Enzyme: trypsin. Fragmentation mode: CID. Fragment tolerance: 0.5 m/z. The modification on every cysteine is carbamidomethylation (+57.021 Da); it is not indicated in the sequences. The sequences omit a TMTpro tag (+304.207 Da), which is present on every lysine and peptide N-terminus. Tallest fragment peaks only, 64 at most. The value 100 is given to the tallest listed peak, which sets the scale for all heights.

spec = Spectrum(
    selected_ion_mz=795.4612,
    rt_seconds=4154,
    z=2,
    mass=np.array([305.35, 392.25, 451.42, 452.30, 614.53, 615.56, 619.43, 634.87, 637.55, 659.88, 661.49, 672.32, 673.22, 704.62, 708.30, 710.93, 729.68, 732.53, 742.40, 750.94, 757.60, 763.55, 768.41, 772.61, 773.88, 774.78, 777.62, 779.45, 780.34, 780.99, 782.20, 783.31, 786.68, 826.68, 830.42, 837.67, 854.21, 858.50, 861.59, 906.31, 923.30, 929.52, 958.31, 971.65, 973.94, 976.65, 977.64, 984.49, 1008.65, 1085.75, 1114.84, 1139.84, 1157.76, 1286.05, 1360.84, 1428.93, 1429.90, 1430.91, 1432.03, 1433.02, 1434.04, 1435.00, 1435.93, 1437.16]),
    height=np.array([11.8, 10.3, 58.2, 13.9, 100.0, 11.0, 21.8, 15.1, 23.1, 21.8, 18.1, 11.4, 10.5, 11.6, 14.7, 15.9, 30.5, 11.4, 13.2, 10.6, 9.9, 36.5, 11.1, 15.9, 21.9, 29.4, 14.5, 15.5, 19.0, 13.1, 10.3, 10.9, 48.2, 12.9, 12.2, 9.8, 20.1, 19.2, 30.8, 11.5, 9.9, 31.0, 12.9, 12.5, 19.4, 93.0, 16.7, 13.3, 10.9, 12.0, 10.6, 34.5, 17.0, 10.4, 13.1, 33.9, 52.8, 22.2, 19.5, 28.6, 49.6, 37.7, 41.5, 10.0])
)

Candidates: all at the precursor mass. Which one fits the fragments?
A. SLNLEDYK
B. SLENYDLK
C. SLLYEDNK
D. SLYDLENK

A - SLNLEDYK.

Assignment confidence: 99%
Assignments: y2+ at 614.53, b6+ at 976.65, y1+ at 451.42, precursor-H2O++ at 786.68, b7+ at 1139.84, b5+ at 861.59, y3+ at 729.68, b3+ at 619.43, y4+ at 858.50, b6+ 13C at 977.64, y1+ 13C at 452.30, y5+ at 971.65, y6+ at 1085.75, b4+ at 732.53, y2+ 13C at 615.56, b1+ at 392.25